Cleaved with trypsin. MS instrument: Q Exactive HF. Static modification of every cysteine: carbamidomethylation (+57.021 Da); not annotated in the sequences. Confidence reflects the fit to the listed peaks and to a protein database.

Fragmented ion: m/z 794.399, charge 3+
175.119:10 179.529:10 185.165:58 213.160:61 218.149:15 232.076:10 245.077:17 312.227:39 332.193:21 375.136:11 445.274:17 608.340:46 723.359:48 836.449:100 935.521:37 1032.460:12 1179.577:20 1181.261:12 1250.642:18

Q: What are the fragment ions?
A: 836.449 -> y7; 213.160 -> b2; 185.165 -> a2; 723.359 -> y6; 608.340 -> y5; 312.227 -> b3; 935.521 -> y8; 332.193 -> y3; 1179.577 -> y10; 1250.642 -> y11; 245.077 -> int. DE; 445.274 -> y4; 218.149 -> y2

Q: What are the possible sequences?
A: VIVAMGSVCDVADEVIDYLNAK
Reliability: 99%

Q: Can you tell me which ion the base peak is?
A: The ion y7 gives the peak at m/z 836.449; it corresponds to the last 7 residues (IDYLNAK), charge 1+.

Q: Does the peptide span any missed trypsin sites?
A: It has none.